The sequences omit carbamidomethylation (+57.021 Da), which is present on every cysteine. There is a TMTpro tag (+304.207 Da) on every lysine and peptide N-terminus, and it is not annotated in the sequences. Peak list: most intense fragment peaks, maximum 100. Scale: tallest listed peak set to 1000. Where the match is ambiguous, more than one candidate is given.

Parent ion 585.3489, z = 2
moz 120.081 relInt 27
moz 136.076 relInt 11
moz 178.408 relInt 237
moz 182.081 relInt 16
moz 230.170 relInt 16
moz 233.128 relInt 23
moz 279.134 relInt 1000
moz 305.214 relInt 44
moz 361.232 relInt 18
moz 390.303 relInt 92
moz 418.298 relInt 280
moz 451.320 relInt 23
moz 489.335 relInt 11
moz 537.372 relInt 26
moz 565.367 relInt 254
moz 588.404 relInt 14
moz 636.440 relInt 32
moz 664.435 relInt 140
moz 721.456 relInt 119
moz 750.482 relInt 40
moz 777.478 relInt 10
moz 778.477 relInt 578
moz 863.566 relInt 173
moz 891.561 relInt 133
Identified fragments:
ion	m/z
y2	279.13
b5	778.48
b1	418.30
b2	565.37
a6	863.57
b3	664.44
b6	891.56
b4	721.46
a1	390.30
tag ion	305.21
a5	750.48
a3	636.44
imm. F	120.08
a2	537.37
y1	182.08
imm. Y	136.08
Peptide candidates: {"IFVGGLPY": "high"}
Elemental formula: C52[13C]7H89N9[15N]2O13 | Neutral mass: 1168.683 Da | Specificity: one end was not made by the enzyme | Order not fixed by the main ion series: none

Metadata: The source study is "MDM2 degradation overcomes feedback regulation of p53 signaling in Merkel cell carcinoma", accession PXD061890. Sample source (organism): Homo sapiens. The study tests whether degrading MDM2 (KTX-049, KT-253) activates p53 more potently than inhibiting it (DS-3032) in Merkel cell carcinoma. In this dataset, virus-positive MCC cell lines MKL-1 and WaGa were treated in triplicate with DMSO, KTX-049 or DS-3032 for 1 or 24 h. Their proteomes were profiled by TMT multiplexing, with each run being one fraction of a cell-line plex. Protein cleavage by trypsin. Measured on Orbitrap Fusion Lumos (HCD).